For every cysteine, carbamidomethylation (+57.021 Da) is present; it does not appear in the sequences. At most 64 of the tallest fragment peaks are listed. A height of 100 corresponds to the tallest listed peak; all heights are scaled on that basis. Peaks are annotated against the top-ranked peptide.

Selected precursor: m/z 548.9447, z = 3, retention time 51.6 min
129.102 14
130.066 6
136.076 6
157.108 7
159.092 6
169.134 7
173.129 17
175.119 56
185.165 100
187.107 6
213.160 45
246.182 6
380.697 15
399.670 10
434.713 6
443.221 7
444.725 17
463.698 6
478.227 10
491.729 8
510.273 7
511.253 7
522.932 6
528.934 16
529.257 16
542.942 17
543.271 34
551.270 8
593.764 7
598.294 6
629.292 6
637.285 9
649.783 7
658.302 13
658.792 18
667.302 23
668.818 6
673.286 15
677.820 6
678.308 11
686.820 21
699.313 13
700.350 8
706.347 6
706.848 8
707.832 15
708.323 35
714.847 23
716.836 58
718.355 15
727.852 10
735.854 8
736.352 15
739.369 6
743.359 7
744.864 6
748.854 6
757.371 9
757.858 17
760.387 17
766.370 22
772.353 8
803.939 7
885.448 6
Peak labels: 175.12 -> y1; 510.27 -> y8(2+); 593.76 -> y9(2+); 667.30 -> y10(2+); 716.84 -> y11(2+); 478.23 -> y11(3+); 766.37 -> y12(2+); 511.25 -> y12(3+); 213.16 -> b2; 739.37 -> b6; 735.85 -> b12(2+); 157.11 -> y1-H2O; 760.39 -> y6-NH3; 380.70 -> y6-NH3(2+); 444.73 -> y7-H2O(2+); 658.30 -> y10-H2O(2+); 658.79 -> y10-NH3(2+); 707.83 -> y11-H2O(2+); 708.32 -> y11-NH3(2+); 757.37 -> y12-H2O(2+); 757.86 -> y12-NH3(2+); 185.17 -> a2; 542.94 -> prec-H2O(3+); 543.27 -> prec-NH3(3+)
Candidate: LVVFELENFQGRR, carrying a calcium ion in place of two protons (+37.947 Da) at an undetermined site - very likely, 90%

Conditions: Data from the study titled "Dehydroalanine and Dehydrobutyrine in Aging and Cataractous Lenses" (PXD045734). Material from Homo sapiens was analysed. Lens regions homogenized and split into water-soluble, urea-soluble and urea-insoluble fractions; reduced, alkylated, trypsin-digested, STAGE-tip cleaned; nanoLC C18 90-min gradient, Q Exactive Plus, data-dependent HCD MS/MS. The sample: material: lens fiber cells; extract: urea-soluble fraction; lens region: inner nucleus. Cleavage enzyme: trypsin. Fragmentation | HCD.